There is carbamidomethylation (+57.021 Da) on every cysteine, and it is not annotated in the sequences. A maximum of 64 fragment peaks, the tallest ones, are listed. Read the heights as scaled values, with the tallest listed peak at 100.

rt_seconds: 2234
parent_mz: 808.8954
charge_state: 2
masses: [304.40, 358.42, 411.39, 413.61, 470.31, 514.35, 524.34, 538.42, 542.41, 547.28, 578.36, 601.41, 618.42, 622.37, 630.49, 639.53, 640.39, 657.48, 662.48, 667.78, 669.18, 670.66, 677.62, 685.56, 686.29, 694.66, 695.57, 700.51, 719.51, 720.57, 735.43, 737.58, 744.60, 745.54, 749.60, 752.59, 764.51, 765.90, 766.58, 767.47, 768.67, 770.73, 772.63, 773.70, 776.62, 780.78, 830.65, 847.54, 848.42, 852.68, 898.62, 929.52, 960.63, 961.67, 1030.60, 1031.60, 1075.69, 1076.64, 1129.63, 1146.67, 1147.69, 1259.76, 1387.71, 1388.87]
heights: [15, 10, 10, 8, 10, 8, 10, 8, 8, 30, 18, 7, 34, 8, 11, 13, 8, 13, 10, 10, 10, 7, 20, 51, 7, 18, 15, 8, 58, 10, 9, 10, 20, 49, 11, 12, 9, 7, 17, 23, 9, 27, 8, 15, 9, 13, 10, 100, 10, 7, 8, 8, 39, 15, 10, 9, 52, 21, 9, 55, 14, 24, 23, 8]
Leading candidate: TQQLADIQTANEER (secure, 99%)
Elemental formula: C65H109N21O27
Explained intensity: 62%
Backbone bonds with an ion: 10 of 13
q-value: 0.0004
Protein: Protein lava lamp (lva, Q8MSS1)
Position in protein: 1839-1852
Taxon: Drosophila melanogaster
Order taken from the database: T1-Q2, N11-E12, E13-R14
Marked peaks:
y(2) 304.40
b(3) 358.42
a(5) 514.35
b(5)-H2O 524.34
y(9) 2+ 538.42
b(5) 542.41
y(4) 547.28
y(5)-NH3 601.41
y(5) 618.42
y(11) 2+ 630.49
b(6)-H2O 639.53
b(6) 657.48
y(12)-H2O 2+ 685.56
y(12) 2+ 694.66
y(6) 719.51
y(6) iso1 720.57
b(7)-H2O 752.59
y(7) 847.54
y(7) iso1 848.42
b(8) 898.62
y(8) 960.63
y(8) iso1 961.67
y(9) 1075.69
y(9) iso1 1076.64
y(10)-NH3 1129.63
y(10) 1146.67
y(10) iso1 1147.69
y(11) 1259.76
y(12) 1387.71
y(12) iso1 1388.87

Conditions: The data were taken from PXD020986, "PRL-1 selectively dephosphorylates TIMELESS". The specimen is from Drosophila melanogaster. Sample conditions: strain: S2; material: cells, immunoprecipitated gel band. The protein sample was treated with trypsin for digestion. Instrument = LTQ Orbitrap Elite; fragmentation = CID. Fragment m/z values are accurate only to about 0.5.